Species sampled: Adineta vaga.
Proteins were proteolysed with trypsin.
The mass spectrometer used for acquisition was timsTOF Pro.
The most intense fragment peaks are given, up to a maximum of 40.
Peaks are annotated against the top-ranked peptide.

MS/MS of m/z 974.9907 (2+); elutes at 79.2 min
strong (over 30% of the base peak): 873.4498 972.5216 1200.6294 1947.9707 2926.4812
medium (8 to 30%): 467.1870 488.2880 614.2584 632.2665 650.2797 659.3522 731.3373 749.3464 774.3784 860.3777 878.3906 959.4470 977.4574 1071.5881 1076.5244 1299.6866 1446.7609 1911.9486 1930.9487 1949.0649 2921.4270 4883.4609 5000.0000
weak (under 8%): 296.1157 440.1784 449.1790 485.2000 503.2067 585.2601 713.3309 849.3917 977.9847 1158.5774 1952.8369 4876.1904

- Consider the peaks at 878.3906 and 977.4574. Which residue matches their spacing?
  The separation is 99.0668, consistent with valine (V) at residue mass 99.0684.

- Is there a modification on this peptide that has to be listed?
  No, there is none to report.

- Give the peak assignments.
  y9 = 972.5216; y11 = 1200.6294; y8 = 873.4498; y7 = 774.3784; y12 = 1299.6866; y6 = 659.3522; b6-18 = 632.2665; y10 = 1071.5881; b7 = 749.3464; y4 = 488.2880; b8 = 878.3906; b6 = 650.2797; b9-18 = 959.4470; b7-18 = 731.3373; b8-18 = 860.3777; b10 = 1076.5244; b9 = 977.4574; y13 = 1446.7609; b5 = 503.2067; b5-18 = 485.2000; b11-17 = 1158.5774

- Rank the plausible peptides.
  EGQSTFVEVVVDGNPFPK, probability 99%

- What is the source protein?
  non-specific serine/threonine protein kinase (EDS130_LOCUS7710, A0A813X2V2, Adineta ricciae), residues 799 to 816 (shared; other genes: 10).